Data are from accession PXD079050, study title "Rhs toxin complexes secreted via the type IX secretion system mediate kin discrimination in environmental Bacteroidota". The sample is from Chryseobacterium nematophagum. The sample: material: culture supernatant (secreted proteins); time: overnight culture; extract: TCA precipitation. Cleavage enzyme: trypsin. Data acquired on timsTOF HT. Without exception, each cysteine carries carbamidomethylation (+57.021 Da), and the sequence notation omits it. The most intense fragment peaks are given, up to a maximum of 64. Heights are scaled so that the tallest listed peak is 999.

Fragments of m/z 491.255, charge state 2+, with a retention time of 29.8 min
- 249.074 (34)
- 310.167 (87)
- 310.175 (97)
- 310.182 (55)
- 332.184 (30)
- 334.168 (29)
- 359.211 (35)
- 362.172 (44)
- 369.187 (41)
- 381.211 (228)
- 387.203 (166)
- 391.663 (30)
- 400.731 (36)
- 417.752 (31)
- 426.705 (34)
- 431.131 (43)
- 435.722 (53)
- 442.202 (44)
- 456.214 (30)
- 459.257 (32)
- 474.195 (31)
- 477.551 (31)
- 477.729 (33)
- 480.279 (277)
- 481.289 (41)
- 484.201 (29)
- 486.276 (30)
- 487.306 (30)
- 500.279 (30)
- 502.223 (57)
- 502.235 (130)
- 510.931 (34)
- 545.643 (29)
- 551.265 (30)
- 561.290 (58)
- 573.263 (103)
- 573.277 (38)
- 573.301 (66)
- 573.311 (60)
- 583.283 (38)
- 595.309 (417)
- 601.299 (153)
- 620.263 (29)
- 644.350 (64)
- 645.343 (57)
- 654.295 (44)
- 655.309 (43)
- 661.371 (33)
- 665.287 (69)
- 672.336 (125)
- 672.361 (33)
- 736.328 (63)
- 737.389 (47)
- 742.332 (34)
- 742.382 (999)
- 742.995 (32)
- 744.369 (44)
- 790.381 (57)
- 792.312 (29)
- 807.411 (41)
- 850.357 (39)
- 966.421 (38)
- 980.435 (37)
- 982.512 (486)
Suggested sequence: [-17.0265]-QKFDVAYK (confident)
Modifications: cyclisation to pyroglutamate on the N-terminus; Matched intensity: 53%; Cleavages seen: 5 of 7; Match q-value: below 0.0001; Precursor neutral mass: 980.495 Da; Order not shown by the fragments: Q1-K2, Y7-K8
Identified fragments: y2 = 310.175 | a3 = 359.211 | int. FDV = 362.172 | b3-H2O = 369.187 | y3 = 381.211 | b3 = 387.203 | y4 = 480.279 | b4 = 502.235 | a5 = 573.301 | b5-H2O = 583.283 | y5 = 595.309 | b5 = 601.299 | b6-NH3 = 655.309 | b6 = 672.336 | y6 = 742.382